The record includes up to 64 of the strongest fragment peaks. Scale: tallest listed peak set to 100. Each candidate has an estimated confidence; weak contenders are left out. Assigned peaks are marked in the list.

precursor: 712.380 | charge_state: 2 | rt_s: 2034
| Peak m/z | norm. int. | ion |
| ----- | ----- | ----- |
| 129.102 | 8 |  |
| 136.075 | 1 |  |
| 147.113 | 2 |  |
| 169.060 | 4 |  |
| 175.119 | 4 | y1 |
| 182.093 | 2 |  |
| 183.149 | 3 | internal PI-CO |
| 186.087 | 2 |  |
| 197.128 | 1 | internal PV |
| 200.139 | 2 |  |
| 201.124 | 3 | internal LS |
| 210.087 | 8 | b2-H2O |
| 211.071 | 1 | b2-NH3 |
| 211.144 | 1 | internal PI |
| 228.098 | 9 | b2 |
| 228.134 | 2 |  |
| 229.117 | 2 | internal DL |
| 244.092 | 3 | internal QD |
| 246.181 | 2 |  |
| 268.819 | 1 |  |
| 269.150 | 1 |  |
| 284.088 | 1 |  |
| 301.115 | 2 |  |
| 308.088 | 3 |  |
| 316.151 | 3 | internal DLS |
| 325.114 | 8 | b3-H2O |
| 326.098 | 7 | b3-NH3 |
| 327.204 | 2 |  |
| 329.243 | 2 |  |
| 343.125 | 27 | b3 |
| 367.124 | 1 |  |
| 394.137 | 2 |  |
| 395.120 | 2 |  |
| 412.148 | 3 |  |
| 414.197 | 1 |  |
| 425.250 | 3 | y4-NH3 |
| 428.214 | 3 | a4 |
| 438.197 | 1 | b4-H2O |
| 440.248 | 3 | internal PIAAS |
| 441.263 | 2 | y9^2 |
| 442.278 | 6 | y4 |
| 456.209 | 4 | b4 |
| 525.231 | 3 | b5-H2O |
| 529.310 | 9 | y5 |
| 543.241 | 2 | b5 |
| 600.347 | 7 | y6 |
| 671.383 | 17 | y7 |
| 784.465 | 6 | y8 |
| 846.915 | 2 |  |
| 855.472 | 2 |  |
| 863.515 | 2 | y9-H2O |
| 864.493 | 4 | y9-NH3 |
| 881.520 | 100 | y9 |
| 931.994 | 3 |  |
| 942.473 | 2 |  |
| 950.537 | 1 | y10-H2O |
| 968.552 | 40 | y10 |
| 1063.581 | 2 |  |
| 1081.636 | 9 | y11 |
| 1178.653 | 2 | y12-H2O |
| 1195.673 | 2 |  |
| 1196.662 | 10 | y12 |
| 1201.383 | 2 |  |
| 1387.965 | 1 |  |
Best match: [+42.0106]-GQDLSPIAASPVAR
Assignment confidence: 55%
Also possible: none
Neutral mass: 1422.745 Da

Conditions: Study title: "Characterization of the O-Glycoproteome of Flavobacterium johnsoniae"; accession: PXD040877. Sample origin: Flavobacterium johnsoniae UW101. Experimental condition: strain: UW101; extract: SDS-PAGE gel bands, trypsin digest. Proteolysis: trypsin. MS/MS acquired on Orbitrap Fusion Lumos.